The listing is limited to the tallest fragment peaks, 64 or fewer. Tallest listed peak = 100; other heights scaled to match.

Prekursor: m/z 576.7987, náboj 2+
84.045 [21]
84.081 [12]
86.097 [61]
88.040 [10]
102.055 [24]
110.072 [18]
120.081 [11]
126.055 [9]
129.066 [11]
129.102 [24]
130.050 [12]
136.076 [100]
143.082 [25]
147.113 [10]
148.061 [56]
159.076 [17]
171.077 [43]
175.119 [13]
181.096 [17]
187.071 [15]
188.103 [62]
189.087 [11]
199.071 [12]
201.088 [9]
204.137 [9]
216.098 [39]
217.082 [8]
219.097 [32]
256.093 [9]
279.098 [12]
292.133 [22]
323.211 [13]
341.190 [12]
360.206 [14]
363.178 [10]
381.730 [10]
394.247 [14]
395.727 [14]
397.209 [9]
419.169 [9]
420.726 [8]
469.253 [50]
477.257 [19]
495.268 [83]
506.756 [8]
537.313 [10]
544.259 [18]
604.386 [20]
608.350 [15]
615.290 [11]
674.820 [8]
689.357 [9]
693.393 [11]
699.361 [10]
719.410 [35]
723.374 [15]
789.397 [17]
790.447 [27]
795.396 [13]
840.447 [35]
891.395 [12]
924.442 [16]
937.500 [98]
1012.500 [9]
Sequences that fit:
1. NTPPKAPLDAE	confident
Mods: none
Formula: C50H81N13O18
Mass error: +0.5 ppm
Share of listed intensity explained: 44%
Backbone bonds with an ion: 5 of 10
Protein match: TauD/TfdA-like domain-containing protein (SMACR_02737, A0A8S9A6P8)
Location: 394-404
Taxon: Sordaria macrospora
Precursor neutral mass: 1151.583 Da
Specificity: one end was not made by the enzyme
Order not fixed by the main ion series: N1-T2, P4-A6, P7-D9
Fragment assignments:
84.045 [21] (imm(E-H2O))
84.081 [12] (imm(K-NH3))
86.097 [61] (imm(L/I))
88.040 [10] (imm(D))
102.055 [24] (imm(E))
110.072 [18] (?)
120.081 [11] (?)
126.055 [9] (?)
129.066 [11] (?)
129.102 [24] (?)
130.050 [12] (y1-H2O)
136.076 [100] (?)
143.082 [25] (?)
147.113 [10] (?)
148.061 [56] (y1)
159.076 [17] (?)
171.077 [43] (?)
175.119 [13] (?)
181.096 [17] (?)
187.071 [15] (?)
188.103 [62] (a2)
189.087 [11] (?)
199.071 [12] (b2-NH3)
201.088 [9] (y2-H2O)
204.137 [9] (?)
216.098 [39] (b2)
217.082 [8] (?)
219.097 [32] (y2)
256.093 [9] (?)
279.098 [12] (?)
292.133 [22] (?)
323.211 [13] (?)
341.190 [12] (?)
360.206 [14] (?)
363.178 [10] (?)
381.730 [10] (?)
394.247 [14] (internal PPKA)
395.727 [14] (?)
397.209 [9] (internal APLD)
419.169 [9] (?)
420.726 [8] (y8++)
469.253 [50] (y9++)
477.257 [19] (?)
495.268 [83] (?)
506.756 [8] (?)
537.313 [10] (?)
544.259 [18] (y5)
604.386 [20] (internal PPKAPL)
608.350 [15] (?)
615.290 [11] (?)
674.820 [8] (?)
689.357 [9] (b7-NH3)
693.393 [11] (?)
699.361 [10] (?)
719.410 [35] (?)
723.374 [15] (?)
789.397 [17] (?)
790.447 [27] (?)
795.396 [13] (?)
840.447 [35] (y8)
891.395 [12] (?)
924.442 [16] (?)
937.500 [98] (y9)
1012.500 [9] (?)

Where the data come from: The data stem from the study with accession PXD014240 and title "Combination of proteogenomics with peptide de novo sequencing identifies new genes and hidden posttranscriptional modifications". Sample species: Sordaria macrospora. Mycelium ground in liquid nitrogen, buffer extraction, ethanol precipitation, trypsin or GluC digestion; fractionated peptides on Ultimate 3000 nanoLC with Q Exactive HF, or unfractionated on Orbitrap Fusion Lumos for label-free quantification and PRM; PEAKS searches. Experimental condition: strain: R19027 (wild type); genotype: wild type; genome: PRJNA391581; material: mycelium; time: 7 days; medium: BMM liquid medium; method: trypsin digestion, pH 8. The digest was prepared with trypsin.